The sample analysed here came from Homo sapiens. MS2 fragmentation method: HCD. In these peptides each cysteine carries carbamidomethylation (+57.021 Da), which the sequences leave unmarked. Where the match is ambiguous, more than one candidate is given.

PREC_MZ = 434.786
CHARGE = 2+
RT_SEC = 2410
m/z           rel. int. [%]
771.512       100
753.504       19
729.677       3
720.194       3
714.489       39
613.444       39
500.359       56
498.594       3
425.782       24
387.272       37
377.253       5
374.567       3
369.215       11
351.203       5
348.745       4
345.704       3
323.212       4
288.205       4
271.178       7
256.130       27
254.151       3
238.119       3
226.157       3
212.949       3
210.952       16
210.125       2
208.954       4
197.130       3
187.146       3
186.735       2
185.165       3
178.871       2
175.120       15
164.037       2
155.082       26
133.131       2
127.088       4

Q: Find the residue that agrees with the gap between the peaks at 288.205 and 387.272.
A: Delta = 99.067; match: valine (V) (residue mass 99.068).

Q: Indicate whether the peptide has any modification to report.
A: Modifications to report: none.

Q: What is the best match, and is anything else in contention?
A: PGTLIVIR (confident)

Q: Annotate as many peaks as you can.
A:
ion	m/z
y1 +R	175.120
y2 +I	288.205
y3 +V	387.272
y4 +I	500.359
y5 +L	613.444
y6 +T	714.489
y7 +G	771.512
b2 +PG	155.082
b3 +T	256.130
b4 +L	369.215
y2-NH3	271.178
y6-H2O(2+)	348.745
y7-H2O	753.504
y7-H2O(2+)	377.253
b3-H2O	238.119
b4-H2O	351.203
a2	127.088
prec-H2O(2+)	425.782

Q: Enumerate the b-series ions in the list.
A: b2, b3 and b4.

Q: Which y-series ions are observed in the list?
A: y1, y2, y3, y4, y5, y6 and y7.

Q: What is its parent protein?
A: Galectin-8 (LGALS8, O00214), residues 29 to 36.

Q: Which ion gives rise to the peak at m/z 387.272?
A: m/z 387.272 is labelled y3, which refers to the last 3 residues (VIR), charge 1+.